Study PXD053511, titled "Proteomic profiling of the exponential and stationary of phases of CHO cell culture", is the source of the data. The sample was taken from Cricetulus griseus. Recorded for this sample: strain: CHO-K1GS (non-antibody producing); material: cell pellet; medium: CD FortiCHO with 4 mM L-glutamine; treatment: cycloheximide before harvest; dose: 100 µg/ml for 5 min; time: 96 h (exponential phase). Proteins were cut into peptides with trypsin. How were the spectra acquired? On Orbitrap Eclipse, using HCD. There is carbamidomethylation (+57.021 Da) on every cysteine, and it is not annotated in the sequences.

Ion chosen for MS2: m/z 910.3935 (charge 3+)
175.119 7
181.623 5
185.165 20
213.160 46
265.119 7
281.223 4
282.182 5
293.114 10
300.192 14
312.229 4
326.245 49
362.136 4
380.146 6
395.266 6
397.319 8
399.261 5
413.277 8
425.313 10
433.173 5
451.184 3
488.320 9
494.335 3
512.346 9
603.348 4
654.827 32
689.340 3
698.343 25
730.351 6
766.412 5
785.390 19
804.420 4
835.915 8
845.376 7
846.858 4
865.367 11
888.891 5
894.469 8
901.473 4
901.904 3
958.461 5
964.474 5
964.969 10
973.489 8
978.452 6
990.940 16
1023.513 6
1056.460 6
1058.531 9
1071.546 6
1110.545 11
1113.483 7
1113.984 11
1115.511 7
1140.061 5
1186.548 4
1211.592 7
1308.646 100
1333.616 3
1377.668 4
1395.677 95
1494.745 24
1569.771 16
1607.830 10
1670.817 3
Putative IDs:
1. VGESMNMGNDFDVFAHIGNDTSESR (0.90)
PTMs: none
Formula: C112H169N33O43S2
Precursor error: +3.4 ppm
Share of listed intensity explained: 10%
Bonds covered: 9 of 24
Protein: Protein-glutamine gamma-glutamyltransferase 2 (Tgm2, G3GXZ0)
Location: 479-503
Species: Cricetulus griseus
Order not fixed by the main ion series: V1-M5, G8-V13, G18-S24
Matched peaks: y1 175.119; y8 865.367; y9 978.452; y10 1115.511; y11 1186.548; y12 1333.616; y18++ 990.940; y19++ 1056.460; y20++ 1113.483; y20++ iso1 1113.984
Probable co-eluting peptide: YESAYGIQFTPCQLLLDHANSSSK, 3+, precursor 910.44. Ions: b2 293.114; b3 380.146; b4 451.184; y7 730.351; y8 845.376; y9 958.461; y10 1071.546; y14 1569.771; y15 1670.817